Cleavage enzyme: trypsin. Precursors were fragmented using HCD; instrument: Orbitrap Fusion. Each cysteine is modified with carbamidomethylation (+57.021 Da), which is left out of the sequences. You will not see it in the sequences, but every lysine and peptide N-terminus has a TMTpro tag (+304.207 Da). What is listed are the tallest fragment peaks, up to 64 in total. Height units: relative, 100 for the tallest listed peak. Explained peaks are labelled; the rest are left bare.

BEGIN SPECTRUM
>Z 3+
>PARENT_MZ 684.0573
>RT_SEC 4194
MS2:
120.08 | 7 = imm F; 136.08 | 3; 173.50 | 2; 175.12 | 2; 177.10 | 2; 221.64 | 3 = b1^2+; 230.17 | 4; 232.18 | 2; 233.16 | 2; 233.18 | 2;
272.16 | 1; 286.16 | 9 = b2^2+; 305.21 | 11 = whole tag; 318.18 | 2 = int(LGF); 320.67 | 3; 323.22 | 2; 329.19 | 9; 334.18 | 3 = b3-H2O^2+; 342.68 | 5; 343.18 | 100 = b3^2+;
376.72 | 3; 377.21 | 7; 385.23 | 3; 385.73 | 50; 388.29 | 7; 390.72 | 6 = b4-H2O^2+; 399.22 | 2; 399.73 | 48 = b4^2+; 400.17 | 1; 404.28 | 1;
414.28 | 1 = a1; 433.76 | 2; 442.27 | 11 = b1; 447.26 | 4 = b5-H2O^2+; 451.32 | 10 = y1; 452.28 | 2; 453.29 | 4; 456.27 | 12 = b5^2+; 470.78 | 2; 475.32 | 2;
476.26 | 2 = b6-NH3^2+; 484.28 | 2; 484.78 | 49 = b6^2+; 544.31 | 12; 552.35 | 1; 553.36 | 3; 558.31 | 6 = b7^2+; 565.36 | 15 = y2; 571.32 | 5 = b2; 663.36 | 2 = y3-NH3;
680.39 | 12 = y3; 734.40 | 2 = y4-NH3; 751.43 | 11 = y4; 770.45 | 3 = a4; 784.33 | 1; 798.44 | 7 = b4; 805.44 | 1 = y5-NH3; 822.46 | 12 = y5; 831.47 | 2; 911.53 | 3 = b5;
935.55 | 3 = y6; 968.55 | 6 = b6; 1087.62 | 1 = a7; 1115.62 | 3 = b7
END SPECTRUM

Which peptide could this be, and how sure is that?
HENILGFIAADNK (prob. 99%)